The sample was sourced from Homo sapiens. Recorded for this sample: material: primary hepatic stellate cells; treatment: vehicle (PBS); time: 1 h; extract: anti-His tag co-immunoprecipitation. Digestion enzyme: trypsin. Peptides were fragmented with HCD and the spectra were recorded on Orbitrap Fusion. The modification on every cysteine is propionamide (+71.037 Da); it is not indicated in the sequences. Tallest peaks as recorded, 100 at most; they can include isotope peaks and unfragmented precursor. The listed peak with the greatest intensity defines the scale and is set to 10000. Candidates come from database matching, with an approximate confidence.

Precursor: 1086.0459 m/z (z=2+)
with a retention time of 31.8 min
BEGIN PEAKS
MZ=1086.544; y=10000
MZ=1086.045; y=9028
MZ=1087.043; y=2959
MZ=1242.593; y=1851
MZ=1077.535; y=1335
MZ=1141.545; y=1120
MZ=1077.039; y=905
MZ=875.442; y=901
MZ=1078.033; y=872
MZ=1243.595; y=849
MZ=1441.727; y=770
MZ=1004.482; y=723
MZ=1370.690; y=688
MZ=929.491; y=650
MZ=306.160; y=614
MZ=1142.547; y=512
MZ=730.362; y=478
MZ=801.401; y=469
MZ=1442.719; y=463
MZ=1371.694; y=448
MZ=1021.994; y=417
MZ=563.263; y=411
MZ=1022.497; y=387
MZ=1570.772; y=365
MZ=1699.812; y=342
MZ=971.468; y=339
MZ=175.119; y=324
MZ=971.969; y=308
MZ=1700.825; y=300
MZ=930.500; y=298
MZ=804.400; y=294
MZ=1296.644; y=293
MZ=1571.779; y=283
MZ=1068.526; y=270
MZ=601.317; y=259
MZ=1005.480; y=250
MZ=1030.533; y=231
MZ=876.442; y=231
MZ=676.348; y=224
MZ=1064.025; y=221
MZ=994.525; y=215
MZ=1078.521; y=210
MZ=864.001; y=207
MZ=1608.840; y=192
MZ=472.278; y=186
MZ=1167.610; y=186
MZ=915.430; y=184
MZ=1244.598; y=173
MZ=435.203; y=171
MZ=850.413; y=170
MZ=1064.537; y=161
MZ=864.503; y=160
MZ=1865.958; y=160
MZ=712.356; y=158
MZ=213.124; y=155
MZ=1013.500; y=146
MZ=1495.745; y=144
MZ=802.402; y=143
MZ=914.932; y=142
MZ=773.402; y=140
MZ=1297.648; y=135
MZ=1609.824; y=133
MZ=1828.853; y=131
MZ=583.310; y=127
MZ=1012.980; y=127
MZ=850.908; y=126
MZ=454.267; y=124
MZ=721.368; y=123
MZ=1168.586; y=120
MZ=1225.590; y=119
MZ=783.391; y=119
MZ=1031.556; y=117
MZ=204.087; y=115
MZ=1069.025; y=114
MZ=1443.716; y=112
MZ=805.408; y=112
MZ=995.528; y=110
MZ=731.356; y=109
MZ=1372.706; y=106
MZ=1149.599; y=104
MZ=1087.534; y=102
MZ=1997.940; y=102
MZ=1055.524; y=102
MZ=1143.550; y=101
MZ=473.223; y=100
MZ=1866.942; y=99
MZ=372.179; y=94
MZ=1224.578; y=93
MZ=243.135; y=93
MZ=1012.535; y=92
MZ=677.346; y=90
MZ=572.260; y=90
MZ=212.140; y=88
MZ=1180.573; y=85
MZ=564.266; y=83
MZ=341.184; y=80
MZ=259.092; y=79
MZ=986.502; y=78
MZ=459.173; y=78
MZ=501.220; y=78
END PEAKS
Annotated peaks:
175.119,y1
212.140,b2-18
213.124,b2-17
243.135,int LE
259.092,int EE
306.160,y2
372.179,int LEE
435.203,y3
454.267,b4-18
459.173,int EEEA
472.278,b4
473.223,int TLEE
501.220,int LEEE
563.263,y4
564.266,y4 13C
583.310,b5-18
601.317,b5
676.348,y5
677.346,y5 13C
712.356,b6-18
721.368,y12(2+)
730.362,b6
773.402,a7
783.391,b7-18
801.401,b7
802.402,b7 13C
804.400,y6
805.408,y6 13C
850.413,y14(2+)
850.908,y14(2+) 13C
875.442,y7
876.442,y7 13C
914.932,y15(2+)
915.430,y15(2+) 13C
929.491,b8
930.500,b8 13C
971.468,y16(2+)
971.969,y16(2+) 13C
1004.482,y8
1005.480,y8 13C
1012.535,b9-18
1012.980,y17-18(2+)
1021.994,y17(2+)
1022.497,y17(2+) 13C
1030.533,b9
1077.039,precursor-18(2+)
1077.535,precursor-17(2+)
1078.033,precursor-17(2+) 13C
1086.045,precursor(2+)
1086.544,precursor(2+) 13C
1087.043,precursor(2+) 13C2
1141.545,y9
1142.547,y9 13C
1143.550,y9 13C2
1149.599,b10-18
1167.610,b10
1224.578,y10-18
1225.590,y10-18 13C
1242.593,y10
1243.595,y10 13C
1244.598,y10 13C2
1296.644,b11
1297.648,b11 13C
1370.690,y11
1371.694,y11 13C
1372.706,y11 13C2
1441.727,y12
1442.719,y12 13C
1443.716,y12 13C2
1495.745,b13
1570.772,y13
1571.779,y13 13C
1608.840,b14
1699.812,y14
1700.825,y14 13C
1828.853,y15
Assignment: KTLEEEAKTHEAQIQEMR
Match probability: 0.99
Elemental formula: C90H151N27O33S
Precursor error: +3.9 ppm
Matched intensity: 93%
Backbone bonds with an ion: 17 of 17
Protein: Myosin-9 (MYH9, P35579)
Taxon: Homo sapiens
Observed mass: 2170.077 Da
Residues whose order the peaks leave open: none